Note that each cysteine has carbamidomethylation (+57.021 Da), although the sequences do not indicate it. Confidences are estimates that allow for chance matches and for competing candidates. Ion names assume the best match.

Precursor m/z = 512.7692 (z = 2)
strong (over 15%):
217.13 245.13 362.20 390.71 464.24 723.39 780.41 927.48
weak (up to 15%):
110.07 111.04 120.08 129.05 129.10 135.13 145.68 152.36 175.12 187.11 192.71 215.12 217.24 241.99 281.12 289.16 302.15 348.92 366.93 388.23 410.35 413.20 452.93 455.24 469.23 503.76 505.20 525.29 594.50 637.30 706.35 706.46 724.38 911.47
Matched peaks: 175.12 y1 | 289.16 y2 | 388.23 y3 | 525.29 y4 | 723.39 y6 | 362.20 y6^2+ | 780.41 y7 | 390.71 y7^2+ | 927.48 y8 | 464.24 y8^2+ | 245.13 b2 | 302.15 b3 | 637.30 b6 | 455.24 y8-H2O^2+ | 217.13 a2 | 503.76 parent-H2O^2+ | 110.07 imm H | 120.08 imm F
Putative IDs:
* PFGPTHVNR (prob. 99%)
PTMs: none; Error: -1.1 ppm; Bond coverage: 7 of 8; Protein's organism: Homo sapiens; Neutral mass: 1023.524 Da

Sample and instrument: Derived from Homo sapiens. The fragmentation method was HCD.